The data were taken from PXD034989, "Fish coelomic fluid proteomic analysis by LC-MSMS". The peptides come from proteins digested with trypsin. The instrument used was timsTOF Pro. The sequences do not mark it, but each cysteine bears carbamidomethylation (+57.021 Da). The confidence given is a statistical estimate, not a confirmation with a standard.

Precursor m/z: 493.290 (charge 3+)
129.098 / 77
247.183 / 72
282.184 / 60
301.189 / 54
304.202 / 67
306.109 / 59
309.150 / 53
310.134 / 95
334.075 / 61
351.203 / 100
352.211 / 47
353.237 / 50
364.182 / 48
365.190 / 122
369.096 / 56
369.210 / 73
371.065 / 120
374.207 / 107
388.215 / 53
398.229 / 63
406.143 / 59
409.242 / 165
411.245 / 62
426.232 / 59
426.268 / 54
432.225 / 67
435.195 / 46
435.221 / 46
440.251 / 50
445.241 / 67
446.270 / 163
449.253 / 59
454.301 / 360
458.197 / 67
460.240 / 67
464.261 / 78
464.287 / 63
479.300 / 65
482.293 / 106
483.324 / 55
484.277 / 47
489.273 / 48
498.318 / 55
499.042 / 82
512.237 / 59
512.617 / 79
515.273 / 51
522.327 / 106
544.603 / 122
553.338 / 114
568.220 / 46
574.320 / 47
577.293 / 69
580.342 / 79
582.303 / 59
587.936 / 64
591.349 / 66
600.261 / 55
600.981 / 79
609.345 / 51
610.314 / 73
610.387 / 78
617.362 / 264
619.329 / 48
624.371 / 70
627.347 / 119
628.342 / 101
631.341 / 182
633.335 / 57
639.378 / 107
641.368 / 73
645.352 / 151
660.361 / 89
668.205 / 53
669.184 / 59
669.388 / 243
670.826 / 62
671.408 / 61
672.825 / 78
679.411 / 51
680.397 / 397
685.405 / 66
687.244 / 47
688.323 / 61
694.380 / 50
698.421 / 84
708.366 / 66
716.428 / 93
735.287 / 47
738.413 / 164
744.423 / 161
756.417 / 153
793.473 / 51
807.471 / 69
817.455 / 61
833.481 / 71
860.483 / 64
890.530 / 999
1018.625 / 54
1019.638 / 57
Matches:
- SLATSKPLASIYVK [99%]
Molecular formula: C68H116N16O20
Backbone bonds with an ion: 8 of 13
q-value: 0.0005
Annotated peaks:
int. SIY 364.182
int. PLAS 369.210
int. ATSK 388.215
y3 409.242
int. SKPL 426.268
int. ASIY 435.221
b5 460.240
int. PLASI 482.293
y4 522.327
y10^2+ 553.338
y5-H2O 591.349
y12^2+ 639.378
y6 680.397
y7 793.473
y8 890.530
y9 1018.625